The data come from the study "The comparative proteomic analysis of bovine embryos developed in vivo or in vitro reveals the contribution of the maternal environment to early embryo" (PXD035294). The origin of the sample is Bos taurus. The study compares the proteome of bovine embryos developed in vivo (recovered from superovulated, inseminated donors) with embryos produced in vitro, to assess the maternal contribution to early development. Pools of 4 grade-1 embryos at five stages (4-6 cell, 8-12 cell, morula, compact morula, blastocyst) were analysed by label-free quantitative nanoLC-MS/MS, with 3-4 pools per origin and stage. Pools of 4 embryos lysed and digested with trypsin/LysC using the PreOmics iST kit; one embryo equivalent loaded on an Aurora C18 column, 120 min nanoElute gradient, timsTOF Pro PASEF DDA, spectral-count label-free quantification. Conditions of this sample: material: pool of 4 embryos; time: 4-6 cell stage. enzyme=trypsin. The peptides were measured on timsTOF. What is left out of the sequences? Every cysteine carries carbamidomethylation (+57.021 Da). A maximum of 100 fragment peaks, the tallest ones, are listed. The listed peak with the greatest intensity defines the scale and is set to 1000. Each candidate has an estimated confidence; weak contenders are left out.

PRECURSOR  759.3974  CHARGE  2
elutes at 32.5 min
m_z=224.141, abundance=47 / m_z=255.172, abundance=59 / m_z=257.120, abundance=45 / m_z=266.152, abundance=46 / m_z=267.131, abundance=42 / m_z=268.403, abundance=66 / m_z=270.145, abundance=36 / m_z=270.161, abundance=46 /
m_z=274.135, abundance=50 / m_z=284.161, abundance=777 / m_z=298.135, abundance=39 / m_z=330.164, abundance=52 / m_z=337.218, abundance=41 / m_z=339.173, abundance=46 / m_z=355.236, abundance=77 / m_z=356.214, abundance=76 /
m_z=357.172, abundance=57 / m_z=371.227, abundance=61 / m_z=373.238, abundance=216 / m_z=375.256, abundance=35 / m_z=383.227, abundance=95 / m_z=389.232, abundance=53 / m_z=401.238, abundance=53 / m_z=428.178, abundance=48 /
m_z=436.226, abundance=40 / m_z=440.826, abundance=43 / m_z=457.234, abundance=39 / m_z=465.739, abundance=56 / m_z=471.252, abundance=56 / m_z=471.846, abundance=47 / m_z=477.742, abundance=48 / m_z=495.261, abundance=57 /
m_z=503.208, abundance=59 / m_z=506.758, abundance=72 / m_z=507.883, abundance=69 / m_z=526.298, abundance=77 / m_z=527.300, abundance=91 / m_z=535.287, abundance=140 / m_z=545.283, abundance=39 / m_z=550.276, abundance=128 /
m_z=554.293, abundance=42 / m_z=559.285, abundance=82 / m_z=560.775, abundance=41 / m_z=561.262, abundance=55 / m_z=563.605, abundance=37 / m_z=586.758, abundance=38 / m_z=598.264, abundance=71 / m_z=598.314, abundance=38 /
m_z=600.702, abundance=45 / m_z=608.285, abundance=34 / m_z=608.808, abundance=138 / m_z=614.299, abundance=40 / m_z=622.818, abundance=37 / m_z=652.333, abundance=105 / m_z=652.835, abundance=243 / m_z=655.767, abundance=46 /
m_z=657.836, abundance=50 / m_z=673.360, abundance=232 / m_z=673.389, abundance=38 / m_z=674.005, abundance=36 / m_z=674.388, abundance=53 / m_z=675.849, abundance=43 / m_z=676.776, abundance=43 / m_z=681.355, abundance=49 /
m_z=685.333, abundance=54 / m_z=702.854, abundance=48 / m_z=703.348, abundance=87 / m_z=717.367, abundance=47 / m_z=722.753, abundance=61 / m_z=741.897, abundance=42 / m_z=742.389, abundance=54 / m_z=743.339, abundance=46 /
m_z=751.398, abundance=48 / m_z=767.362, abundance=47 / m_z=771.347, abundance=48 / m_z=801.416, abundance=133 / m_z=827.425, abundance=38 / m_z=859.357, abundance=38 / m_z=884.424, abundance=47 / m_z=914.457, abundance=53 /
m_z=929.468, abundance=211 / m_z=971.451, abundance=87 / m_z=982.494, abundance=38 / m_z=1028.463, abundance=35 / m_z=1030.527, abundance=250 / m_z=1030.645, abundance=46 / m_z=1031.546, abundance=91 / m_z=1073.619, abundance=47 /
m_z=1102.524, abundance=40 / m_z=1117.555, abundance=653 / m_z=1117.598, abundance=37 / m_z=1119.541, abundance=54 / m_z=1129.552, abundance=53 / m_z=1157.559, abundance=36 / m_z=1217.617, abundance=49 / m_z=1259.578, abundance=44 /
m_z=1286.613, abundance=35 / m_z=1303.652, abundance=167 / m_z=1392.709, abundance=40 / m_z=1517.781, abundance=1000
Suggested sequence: LTSVSTQQFHEIK
Match probability: 99%
Next best: none in contention
Mods: none
Theoretical neutral mass: 1516.7886 Da
Error: -5.5 ppm
Cleavages seen: 10 of 12
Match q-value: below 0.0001
Protein match: Kinesin-like protein KIF20A (KIF20A, Q29RT6)
Order taken from the database: E11-K13
Peak assignments: 389.23 y3; 526.30 y4; 673.36 y5; 801.42 y6; 929.47 y7; 1030.53 y8; 1117.56 y9; 559.29 y9(2+); 608.81 y10(2+); 1303.65 y11; 652.33 y11(2+); 702.85 y12(2+); 401.24 b4; 717.37 b7; 1129.55 b10; 371.23 y3-H2O; 506.76 y8-H2O(2+); 550.28 y9-H2O(2+); 1286.61 y11-NH3; 284.16 b3-H2O; 383.23 b4-H2O; 827.43 b8-H2O; 373.24 a4; 1517.78 precursor; 274.14 internal SVS